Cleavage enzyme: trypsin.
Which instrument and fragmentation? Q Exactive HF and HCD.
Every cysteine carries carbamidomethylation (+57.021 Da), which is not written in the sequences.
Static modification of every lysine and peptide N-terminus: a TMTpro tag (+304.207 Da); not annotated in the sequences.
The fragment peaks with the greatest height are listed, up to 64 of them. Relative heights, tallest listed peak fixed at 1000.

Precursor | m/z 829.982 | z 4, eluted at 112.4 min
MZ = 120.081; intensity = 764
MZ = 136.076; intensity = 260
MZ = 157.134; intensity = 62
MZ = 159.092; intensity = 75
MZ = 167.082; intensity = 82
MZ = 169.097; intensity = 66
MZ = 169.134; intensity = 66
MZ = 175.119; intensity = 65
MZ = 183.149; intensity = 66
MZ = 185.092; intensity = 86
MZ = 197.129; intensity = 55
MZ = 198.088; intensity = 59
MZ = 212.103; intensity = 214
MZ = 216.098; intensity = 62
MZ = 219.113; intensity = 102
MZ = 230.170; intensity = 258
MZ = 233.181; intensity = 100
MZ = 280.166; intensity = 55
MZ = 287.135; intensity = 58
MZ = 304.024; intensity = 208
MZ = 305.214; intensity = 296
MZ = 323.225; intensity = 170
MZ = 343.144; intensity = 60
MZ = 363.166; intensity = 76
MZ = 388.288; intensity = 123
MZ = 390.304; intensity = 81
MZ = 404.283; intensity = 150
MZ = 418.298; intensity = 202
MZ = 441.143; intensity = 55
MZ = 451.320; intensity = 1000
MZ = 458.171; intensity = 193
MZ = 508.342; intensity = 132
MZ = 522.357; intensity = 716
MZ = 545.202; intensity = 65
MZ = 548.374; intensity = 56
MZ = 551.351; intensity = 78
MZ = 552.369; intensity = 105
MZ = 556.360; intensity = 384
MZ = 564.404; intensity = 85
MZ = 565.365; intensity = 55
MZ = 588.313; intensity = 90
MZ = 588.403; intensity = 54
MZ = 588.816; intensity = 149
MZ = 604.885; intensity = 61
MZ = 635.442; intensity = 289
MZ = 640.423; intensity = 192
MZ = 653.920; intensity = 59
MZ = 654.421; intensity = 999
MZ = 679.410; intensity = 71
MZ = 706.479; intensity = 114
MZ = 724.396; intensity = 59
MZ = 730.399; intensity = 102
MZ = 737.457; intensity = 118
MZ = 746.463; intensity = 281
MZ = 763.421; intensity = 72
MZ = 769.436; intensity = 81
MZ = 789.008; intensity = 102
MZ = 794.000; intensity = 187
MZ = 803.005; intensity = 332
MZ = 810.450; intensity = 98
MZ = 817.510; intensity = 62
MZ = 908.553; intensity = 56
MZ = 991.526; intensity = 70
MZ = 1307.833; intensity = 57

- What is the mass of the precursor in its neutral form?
  Mass (neutral) 3315.899 Da, computed as (m/z − 1.00728) × 4.

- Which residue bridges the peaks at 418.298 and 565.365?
  They sit 147.067 apart, and that matches phenylalanine (F) (residue mass 147.068).

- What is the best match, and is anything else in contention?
  IFNKPVPSLPNM(ox)DSVFAEAIAK, probability 0.90

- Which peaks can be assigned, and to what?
  imm F 120.081
internal-PS-H2O 167.082
internal-PV-CO 169.134
internal-PS 185.092
internal-PV 197.129
internal-PN 212.103
internal-FA 219.113
whole tag 305.214
a1 390.304
b1 418.298
y1 451.320
y2 522.357
b4++ 556.360
b2 565.365
b5++ 604.885
y3 635.442
b6++ 654.421
b3 679.410
y4 706.479
b8-H2O++ 737.457
b8++ 746.463
b9-H2O++ 794.000
b9++ 803.005
y5-H2O 817.510
b11++ 908.553
b6 1307.833